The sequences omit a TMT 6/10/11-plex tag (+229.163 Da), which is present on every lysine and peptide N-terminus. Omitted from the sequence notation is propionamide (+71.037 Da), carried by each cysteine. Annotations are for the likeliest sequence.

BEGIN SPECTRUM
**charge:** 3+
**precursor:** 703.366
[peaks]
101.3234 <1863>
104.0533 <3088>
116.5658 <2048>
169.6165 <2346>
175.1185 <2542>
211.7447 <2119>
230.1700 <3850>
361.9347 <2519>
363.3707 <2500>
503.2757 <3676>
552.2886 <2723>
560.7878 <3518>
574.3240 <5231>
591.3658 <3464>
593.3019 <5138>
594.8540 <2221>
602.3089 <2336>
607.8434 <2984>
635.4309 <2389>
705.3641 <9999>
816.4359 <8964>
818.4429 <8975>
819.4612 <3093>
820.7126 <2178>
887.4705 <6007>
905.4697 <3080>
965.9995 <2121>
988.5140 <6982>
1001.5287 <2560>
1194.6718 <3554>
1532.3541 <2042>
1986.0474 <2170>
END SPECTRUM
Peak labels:
y(1)+ +R 175.1185
y(4)+ +AWA 503.2757
y(7)+ +IAE 816.4359
y(8)+ +A 887.4705
y(9)+ +T 988.5140
y(11)++ +NT 602.3089
b(3)+ +AVC 574.3240
b(4)+ +M 705.3641
b(5)+ +L 818.4429
b(6)+ +S 905.4697
y(11)-H2O++ 593.3019
b(7)-H2O+ 1001.5287
Imm-M 104.0533
tag ion 230.1700
Call: AVCMLSNTTAIAEAWAR
Posterior probability: 99%
Modifications: only the fixed ones
Theoretical neutral mass: 2107.0757 Da
Matched intensity: 61%
Bonds covered: 9 of 16
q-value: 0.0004
Neutral mass: 2107.076 Da

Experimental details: Organism(s): Mus musculus. Experimental condition: material: brain myelin; mixed conditions: wild type and FA2H knockout at 6, 13 and 17 months. Cleaved with trypsin. The mass spectrometer was LTQ Orbitrap Velos. Fragments with a clear isotope pattern were recalculated as singly charged ions.